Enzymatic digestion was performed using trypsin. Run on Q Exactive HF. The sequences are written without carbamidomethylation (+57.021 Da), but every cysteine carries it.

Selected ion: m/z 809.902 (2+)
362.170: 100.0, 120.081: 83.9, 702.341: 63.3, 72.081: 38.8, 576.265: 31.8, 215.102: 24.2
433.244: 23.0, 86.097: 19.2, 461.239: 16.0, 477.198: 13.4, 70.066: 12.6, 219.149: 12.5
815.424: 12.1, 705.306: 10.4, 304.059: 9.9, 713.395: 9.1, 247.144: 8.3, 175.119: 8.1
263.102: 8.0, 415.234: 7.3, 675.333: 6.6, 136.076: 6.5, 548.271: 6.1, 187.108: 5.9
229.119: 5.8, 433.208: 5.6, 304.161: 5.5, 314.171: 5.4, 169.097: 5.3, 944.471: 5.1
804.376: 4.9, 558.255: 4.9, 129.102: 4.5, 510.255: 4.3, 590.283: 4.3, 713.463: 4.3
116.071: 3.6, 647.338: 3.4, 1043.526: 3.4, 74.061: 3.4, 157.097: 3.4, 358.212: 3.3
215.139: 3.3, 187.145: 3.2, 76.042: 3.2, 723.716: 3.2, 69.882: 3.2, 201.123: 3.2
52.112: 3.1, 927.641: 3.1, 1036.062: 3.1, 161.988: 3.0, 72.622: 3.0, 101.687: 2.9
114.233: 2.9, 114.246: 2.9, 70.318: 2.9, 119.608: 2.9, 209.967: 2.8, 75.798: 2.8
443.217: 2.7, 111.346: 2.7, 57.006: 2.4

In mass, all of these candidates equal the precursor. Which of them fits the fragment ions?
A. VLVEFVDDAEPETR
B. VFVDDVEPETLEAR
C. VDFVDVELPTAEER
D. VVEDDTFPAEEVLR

Option C, VDFVDVELPTAEER. For the b and y ions, the match counts are 2 for A, 9 for B, 13 for C and 2 for D.

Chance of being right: 99%
Annotated peaks:
- 70.066: imm. P
- 72.081: imm. V
- 74.061: imm. T
- 86.097: imm. L/I
- 120.081: imm. F
- 175.119: y(1)
- 187.108: a(2)
- 201.123: int. VE-CO
- 215.102: b(2)
- 219.149: int. FV-CO
- 229.119: int. VE
- 247.144: int. FV
- 263.102: int. DF
- 304.161: y(2)
- 314.171: int. VDV
- 362.170: b(3)
- 433.208: y(3)
- 433.244: a(4)
- 461.239: b(4)
- 477.198: int. DFVD
- 548.271: a(5)
- 558.255: b(5)-H2O
- 576.265: b(5)
- 647.338: a(6)
- 675.333: b(6)
- 702.341: y(6)
- 804.376: b(7)
- 815.424: y(7)
- 944.471: y(8)
- 1043.526: y(9)